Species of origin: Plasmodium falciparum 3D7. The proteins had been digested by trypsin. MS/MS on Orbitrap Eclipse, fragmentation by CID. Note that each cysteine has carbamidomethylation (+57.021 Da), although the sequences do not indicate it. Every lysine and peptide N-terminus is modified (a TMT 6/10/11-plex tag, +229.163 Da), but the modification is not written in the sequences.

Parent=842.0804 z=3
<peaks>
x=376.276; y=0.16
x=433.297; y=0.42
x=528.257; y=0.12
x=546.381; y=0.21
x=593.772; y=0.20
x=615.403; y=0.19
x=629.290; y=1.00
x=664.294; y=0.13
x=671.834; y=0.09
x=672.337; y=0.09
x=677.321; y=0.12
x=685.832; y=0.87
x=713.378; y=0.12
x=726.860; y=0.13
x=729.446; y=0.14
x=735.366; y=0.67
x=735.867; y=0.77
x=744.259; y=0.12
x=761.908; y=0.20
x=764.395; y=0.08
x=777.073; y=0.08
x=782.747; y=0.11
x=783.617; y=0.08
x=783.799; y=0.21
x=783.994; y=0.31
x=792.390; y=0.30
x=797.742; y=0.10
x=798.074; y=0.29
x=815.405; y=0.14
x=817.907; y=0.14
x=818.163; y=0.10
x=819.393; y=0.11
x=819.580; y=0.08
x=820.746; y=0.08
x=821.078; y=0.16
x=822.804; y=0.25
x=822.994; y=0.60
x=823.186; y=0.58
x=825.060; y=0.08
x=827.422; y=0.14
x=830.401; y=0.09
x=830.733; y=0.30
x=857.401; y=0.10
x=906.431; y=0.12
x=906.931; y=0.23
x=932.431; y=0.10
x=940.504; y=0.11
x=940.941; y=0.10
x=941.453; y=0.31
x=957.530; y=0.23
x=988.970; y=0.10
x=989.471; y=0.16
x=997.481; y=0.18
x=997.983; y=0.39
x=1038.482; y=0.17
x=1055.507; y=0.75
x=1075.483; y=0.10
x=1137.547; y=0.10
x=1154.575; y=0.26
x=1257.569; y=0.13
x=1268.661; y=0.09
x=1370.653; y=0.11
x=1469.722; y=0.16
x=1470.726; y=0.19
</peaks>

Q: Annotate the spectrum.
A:
  376.276 y1
  433.297 y2
  528.257 y7^2
  546.381 y3
  593.772 b8^2
  615.403 y4-H3PO4
  629.290 b9^2
  677.321 b10-NH3^2
  685.832 b10^2
  713.378 y4
  729.446 y5-H3PO4
  735.366 b11^2
  735.867 b11^2 13C
  792.390 b12^2
  820.746 p-CH4SO^3
  821.078 p-CH4SO^3 13C
  827.422 y5
  857.401 b5
  906.431 b14^2
  906.931 b14^2 13C
  940.941 b15-H3PO4^2
  957.530 y7-H3PO4
  997.481 b16-H3PO4^2
  997.983 b16-H3PO4^2 13C
  1038.482 y7-NH3
  1055.507 y7
  1137.547 y8-NH3
  1154.575 y8
  1257.569 b9
  1370.653 b10
  1469.722 b11
  1470.726 b11 13C

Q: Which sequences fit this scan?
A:
- EHVM(ox)DTNNALVNNNS(ph)LGK | confident